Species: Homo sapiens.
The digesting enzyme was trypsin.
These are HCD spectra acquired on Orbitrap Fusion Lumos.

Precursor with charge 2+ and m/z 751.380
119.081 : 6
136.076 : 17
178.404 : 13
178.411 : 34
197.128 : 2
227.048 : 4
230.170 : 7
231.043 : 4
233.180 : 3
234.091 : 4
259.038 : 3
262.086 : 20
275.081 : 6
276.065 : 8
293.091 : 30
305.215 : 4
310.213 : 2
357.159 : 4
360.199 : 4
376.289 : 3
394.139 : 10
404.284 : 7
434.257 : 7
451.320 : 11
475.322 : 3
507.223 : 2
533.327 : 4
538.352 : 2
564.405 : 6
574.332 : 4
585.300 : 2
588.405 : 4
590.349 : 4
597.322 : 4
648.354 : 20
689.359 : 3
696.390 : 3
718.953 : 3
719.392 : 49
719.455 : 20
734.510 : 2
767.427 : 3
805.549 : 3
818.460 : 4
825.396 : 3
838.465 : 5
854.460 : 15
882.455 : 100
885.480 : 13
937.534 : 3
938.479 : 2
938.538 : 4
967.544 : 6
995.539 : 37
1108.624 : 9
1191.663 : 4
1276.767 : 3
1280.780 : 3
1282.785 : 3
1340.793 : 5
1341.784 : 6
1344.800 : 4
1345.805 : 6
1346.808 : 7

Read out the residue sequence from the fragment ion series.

Precursor m/z = 751.380, charge = 2+, neutral mass = 1500.745 Da.

y ladder as read from the C-terminus, with water plus a proton (19.018) as the base:
y2 293.091: +274.073 = possibly C(+57.02) + N (order not shown)
y3 394.139: +101.048 = T
y4 507.223: +113.084 = L/I
Between the last y ion and the whole peptide (MH+): 994.53 = a gap, left open

b ladder, starting at 1.007 for a proton, read from the N-terminus:
b1 404.284: +403.277 = V with the terminal +304.21
b2 533.327: +129.043 = E
b3 648.354: +115.027 = D
b4 719.392: +71.038 = A
b5 882.455: +163.063 = Y
b6 995.539: +113.084 = L/I
b7 1108.624: +113.085 = L/I
Delta mass, final b ion to full peptide (MH+ minus water): 375.12 = a gap, left open

Putting the steps together: [TMTpro]-VEDAYLLT<274.073>. This is not a full sequence. Mass does not tell L from I, so L stands for either.

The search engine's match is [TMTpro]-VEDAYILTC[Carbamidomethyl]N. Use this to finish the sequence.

C[Carbamidomethyl]N weighs 274.074, for the gap of 274.073.
Its calculated mass is 1500.745 Da, and the precursor gives 1500.745.

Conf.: secure
Matched peaks: y2 (293.091), y3 (394.139), y4 (507.223), b1 (404.284), b2 (533.327), b3 (648.354), b4 (719.392), b5 (882.455), b6 (995.539), b7 (1108.624), y2-H2O (275.081), y2-NH3 (276.065), b8-H2O (1191.663), a1 (376.289), a5 (854.460), a6 (967.544), int TC[Carbamidomethyl]-CO (234.091), int TC[Carbamidomethyl] (262.086), immonium Y (136.076), intact tag (305.215)